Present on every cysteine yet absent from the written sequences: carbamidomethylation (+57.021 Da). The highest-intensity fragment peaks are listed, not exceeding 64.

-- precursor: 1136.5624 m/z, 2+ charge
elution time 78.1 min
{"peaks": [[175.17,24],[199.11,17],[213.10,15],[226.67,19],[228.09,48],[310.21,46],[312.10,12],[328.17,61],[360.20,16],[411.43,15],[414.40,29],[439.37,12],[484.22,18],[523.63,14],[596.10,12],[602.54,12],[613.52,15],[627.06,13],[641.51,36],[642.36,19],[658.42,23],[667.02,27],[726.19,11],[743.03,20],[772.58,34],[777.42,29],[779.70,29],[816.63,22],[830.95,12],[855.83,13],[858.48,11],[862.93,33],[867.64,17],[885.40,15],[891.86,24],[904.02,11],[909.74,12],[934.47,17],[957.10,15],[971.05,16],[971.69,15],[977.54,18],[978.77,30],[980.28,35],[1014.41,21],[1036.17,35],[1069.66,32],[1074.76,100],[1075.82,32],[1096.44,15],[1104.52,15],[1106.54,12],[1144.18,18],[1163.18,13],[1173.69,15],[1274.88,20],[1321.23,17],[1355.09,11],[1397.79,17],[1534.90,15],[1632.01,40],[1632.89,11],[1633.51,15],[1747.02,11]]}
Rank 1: AELPETPMETVPSIYEAPAAR (confidence 0.99)
Elemental formula: C100H158N24O34S | Monoisotopic mass: 2271.1093 Da | Share of listed intensity explained: 34% | Bonds covered: 11 of 20 | Precursor neutral mass: 2271.110 Da | Order not fixed by the main ion series: A1-L3, E5-T6, M8-E9, S13-I14, Y15-A17, P18-A20
Matched peaks:
y1 +R 175.17
y4 +PAA 414.40
y7 +YEA 777.42
y9 +SI 977.54
y10 +P 1074.76
y11 +V 1173.69
y12 +T 1274.88
y14 +ME 1534.90
y15 +P 1632.01
y15²⁺ 816.63
y18²⁺ +PET 980.28
b4 411.43
b6 +ET 641.51
a6 613.52
b6 iso1 642.36
y10 iso1 1075.82
y15 iso1 1632.89

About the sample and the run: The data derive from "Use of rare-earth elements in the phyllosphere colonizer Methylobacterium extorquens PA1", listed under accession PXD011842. The sample was obtained from Methylorubrum extorquens PA1. Conditions of this sample: strain: PA1; material: bacterial cells. The sample was digested using trypsin. Fragmentation by HCD; spectra measured on Orbitrap Fusion. MS2 resolution: low (0.5 m/z tolerance).